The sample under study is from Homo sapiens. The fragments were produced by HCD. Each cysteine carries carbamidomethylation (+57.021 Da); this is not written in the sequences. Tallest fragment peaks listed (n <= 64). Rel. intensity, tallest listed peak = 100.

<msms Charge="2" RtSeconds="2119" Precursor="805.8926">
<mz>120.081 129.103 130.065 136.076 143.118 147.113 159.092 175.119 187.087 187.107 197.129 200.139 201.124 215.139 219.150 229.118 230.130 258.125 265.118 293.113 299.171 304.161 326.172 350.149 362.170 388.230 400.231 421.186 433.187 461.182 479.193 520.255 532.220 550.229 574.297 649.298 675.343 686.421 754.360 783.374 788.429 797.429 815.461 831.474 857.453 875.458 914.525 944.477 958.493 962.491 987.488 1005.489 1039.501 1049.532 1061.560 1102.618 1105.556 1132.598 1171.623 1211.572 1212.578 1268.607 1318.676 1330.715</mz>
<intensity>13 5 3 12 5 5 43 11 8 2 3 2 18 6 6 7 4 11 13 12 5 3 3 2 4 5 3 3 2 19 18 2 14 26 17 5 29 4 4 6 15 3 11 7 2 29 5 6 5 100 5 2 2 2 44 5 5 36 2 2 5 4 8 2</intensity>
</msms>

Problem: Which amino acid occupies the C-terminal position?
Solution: R, arginine.

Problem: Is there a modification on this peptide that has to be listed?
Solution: Nope.

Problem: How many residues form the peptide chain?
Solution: The peptide has 14 residues.

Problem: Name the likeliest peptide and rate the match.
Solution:
- EYWAVSSLTGENVR	confident

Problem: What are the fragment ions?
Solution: imm(Y) 136.076 | imm(W) 159.092 | y1 175.119 | internal VS 187.107 | internal LT-H2O 197.129 | internal SL 201.124 | internal LT 215.139 | internal WA-CO 230.130 | internal WA 258.125 | a2 265.118 | b2 293.113 | internal YW 350.149 | y3 388.230 | internal YWA 421.186 | b3-H2O 461.182 | b3 479.193 | internal YWAV 520.255 | b4-H2O 532.220 | b4 550.229 | y5 574.297 | b5 649.298 | y6 675.343 | y7 788.429 | y8-H2O 857.453 | y8 875.458 | y9-H2O 944.477 | y9 962.491 | y10 1061.560 | y11 1132.598 | y12 1318.676

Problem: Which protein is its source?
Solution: Ras-related protein Rab-34 (RAB34, Q9BZG1), residues 193 to 206.

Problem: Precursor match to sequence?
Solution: The theoretical value, m/z 805.8941, yields a relative error of -1.9 ppm.

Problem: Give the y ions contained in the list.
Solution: y1, y3, y5, y6, y7, y8, y9, y10, y11 and y12.

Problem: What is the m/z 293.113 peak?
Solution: Peak m/z 293.113 -> b2: the first 2 residues (EY), charge 1+.